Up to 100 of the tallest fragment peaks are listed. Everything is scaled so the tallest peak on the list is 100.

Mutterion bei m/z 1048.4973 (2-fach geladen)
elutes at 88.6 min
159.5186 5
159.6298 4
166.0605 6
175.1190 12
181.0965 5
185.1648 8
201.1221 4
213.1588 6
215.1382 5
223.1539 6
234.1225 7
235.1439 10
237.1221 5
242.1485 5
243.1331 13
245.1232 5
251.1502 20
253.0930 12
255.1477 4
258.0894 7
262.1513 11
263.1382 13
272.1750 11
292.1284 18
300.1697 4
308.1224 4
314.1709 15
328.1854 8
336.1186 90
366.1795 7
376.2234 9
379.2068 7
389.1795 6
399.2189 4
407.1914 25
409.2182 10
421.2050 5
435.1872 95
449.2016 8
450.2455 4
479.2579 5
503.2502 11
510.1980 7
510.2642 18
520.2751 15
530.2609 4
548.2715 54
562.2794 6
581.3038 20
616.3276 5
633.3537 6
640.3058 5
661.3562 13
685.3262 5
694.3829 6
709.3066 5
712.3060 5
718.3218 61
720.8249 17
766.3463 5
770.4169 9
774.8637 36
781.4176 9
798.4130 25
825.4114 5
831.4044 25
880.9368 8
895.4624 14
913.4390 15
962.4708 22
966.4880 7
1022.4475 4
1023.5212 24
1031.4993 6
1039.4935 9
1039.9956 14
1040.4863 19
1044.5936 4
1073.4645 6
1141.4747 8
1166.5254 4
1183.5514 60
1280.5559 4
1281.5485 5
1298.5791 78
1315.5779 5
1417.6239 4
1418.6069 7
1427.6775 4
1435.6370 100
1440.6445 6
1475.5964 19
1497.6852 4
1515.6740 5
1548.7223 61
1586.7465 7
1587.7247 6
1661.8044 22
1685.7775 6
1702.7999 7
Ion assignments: y(1) +R 175.1190, y(2) +S 262.1513, y(3) +F 409.2182, y(4) +T 510.2642, y(5) +A 581.3038, y(6) +L 694.3829, y(7) +S 781.4176, y(8) +N 895.4624, y(10) +GA 1023.5212, y(11) +C(cam) 1183.5514, y(12) +D 1298.5791, y(13) +H 1435.6370, y(13)^2 718.3218, y(14) +L 1548.7223, y(14)^2 774.8637, y(15) +I 1661.8044, y(15)^2 831.4044, y(16)^2 +V 880.9368, y(17)^2 +Y 962.4708, b(3) +GDY 336.1186, b(4) +V 435.1872, b(5) +I 548.2715, b(6) +L 661.3562, b(7) +H 798.4130, b(8) +D 913.4390, b(9) +C(cam) 1073.4645, b(12) +GAN 1315.5779, b(14) +SL 1515.6740, y(2)-NH3 245.1232, y(11)-NH3 1166.5254, y(12)-H2O 1280.5559, y(12)-NH3 1281.5485, y(13)-H2O 1417.6239, y(13)-NH3 1418.6069, y(14)-NH3^2 766.3463, b(5)-H2O 530.2609, b(14)-H2O 1497.6852, a(3) 308.1224, a(4) 407.1914, a(5) 520.2751, a(7) 770.4169, precursor-H2O^2 1039.4935, int VI-CO 185.1648, int SL 201.1221, int VI 213.1588, int LH-CO 223.1539, int YV-CO 235.1439, int LH 251.1502, int HD 253.0930, int YV 263.1382, int LHD 366.1795, int YVI 376.2234, int ILHD 479.2579, precursor-H2O^2 iso1 1039.9956
Candidate sequences:
#1 GDYVILHDC(cam)GANSLATFSR | 99%
Mods: carbamidomethylation on C9 | Chemical formula: C90H138N26O30S | Theoretical neutral mass: 2094.9793 Da | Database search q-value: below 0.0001 | Protein: Orn/DAP/Arg decarboxylase 2 N-terminal domain-containing protein (NEMVEDRAFT_v1g237274, A7SHW6) | Order not shown by the fragments: G1-D2, G10-A11

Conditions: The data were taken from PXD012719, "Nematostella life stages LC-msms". The specimen is from Nematostella vectensis. Protease: trypsin. Note that the data were acquired on Q Exactive with HCD fragmentation.